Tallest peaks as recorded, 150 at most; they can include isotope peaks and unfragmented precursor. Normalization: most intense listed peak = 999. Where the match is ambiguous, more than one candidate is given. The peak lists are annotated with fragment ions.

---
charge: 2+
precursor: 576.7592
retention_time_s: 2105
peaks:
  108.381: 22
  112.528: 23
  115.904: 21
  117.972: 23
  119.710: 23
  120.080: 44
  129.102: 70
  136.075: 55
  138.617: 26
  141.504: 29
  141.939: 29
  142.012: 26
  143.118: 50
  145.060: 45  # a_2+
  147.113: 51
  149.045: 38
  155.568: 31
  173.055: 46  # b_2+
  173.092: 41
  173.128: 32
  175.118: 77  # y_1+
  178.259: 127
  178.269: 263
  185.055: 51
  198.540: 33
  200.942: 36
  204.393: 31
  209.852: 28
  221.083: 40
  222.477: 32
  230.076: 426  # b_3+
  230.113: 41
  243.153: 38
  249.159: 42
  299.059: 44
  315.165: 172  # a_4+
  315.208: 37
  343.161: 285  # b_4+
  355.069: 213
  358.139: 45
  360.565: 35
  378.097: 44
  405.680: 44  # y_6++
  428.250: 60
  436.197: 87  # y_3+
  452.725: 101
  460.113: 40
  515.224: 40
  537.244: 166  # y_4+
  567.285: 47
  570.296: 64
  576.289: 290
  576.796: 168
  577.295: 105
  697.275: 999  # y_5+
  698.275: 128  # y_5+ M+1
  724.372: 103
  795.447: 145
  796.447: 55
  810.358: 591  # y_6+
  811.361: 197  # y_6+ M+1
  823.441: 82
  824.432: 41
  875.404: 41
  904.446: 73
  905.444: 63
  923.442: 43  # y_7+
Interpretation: DGGLIC[+57.0215]TSC[+71.0371]R (0.75)
Observed mass: 1151.504 Da

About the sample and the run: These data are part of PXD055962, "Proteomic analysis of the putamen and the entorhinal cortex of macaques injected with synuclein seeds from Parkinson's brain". Sample details: organism: Papio (baboon). Cleavage enzyme: trypsin. Recorded with HCD fragmentation (instrument: Orbitrap Fusion Lumos).